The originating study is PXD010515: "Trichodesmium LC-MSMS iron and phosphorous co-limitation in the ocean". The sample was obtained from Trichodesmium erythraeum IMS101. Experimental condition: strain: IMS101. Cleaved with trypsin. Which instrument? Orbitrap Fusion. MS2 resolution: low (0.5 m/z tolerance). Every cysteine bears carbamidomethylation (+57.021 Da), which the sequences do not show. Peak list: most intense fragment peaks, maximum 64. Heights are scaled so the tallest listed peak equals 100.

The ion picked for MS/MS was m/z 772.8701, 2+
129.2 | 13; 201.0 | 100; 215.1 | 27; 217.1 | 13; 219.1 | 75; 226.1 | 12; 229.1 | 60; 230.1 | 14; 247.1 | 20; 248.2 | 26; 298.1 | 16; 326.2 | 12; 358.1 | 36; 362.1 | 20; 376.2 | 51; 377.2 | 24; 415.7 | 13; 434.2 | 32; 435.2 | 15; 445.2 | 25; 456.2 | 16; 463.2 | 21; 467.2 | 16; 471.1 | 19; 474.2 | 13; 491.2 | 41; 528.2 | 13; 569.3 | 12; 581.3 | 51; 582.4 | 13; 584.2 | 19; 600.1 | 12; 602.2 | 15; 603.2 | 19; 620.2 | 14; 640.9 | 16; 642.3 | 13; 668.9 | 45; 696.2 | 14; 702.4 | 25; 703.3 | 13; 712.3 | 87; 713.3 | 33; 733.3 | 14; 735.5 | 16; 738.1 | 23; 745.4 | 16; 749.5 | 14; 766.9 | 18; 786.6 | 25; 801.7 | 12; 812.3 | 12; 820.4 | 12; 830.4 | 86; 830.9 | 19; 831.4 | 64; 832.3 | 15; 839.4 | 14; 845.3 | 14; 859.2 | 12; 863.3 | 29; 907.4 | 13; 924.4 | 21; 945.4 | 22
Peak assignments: y4 at 376.2, y5 +N(+0.98) at 491.2, y6 +E at 620.2, y7 +L at 733.3, y8 +P at 830.4, y8^2+ at 415.7, y9 +D at 945.4, b2 +DI at 229.1, b3 +E at 358.1, b4 +L at 471.1, b7 +EDP at 812.3, y5-17 at 474.2, y6-18 at 602.2, b8-18 at 907.4, a2 at 201.0
Suggested sequence: DIELEDPLEN(+0.98)TGAK
Certainty: 75%
Close rivals: anything else 25%
Observed mass: 1543.726 Da